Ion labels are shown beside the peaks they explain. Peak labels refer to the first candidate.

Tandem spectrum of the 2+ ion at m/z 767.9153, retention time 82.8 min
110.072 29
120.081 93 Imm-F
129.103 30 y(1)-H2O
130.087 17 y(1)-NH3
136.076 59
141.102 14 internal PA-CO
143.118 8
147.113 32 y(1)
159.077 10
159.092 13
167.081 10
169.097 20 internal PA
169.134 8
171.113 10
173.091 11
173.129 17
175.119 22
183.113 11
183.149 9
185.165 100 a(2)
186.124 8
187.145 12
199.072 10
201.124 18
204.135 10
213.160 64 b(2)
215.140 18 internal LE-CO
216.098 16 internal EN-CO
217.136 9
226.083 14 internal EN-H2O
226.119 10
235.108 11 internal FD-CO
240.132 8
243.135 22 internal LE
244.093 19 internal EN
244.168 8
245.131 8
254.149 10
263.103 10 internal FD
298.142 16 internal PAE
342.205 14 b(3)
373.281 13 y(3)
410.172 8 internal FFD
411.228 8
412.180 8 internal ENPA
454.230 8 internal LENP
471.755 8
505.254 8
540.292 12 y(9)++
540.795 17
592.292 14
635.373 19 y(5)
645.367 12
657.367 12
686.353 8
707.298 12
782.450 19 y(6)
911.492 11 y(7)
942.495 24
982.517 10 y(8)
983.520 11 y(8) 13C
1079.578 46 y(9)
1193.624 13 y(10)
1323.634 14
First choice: VLENPAEFFDLLK
Certainty: 99%
Theoretical neutral mass: 1533.8079 Da
Precursor mass error: +5.3 ppm
Cleavages seen: 9 of 12
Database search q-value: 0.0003

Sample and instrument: Protein digestion was performed with trypsin. The fragmentation method was HCD.